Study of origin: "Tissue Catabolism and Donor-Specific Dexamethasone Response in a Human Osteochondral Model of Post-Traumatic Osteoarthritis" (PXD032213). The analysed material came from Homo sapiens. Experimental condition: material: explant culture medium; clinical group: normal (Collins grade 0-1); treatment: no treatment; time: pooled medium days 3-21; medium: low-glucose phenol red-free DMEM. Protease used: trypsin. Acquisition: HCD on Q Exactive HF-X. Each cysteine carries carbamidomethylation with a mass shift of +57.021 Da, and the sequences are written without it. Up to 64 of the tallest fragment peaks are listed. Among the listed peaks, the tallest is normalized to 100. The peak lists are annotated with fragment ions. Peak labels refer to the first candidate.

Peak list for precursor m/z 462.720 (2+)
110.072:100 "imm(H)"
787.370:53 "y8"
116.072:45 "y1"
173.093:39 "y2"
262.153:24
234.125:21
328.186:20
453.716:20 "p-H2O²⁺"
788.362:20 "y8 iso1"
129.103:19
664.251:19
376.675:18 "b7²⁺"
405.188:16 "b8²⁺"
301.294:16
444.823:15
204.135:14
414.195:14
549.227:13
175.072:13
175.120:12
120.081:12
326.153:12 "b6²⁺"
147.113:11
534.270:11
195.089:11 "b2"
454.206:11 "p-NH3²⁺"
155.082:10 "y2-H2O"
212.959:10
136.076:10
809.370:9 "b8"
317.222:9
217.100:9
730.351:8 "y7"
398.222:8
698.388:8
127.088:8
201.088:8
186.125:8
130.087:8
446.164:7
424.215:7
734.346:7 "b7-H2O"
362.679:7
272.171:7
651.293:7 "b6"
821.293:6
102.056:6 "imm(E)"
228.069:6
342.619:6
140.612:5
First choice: HGNRGETGP (0.99)
PTMs: none; Theoretical neutral mass: 923.4209 Da; Backbone bonds with an ion: 5 of 8; From protein: Collagen alpha-2(I) chain (COL1A2, P08123); Order not shown by the fragments: N3-E6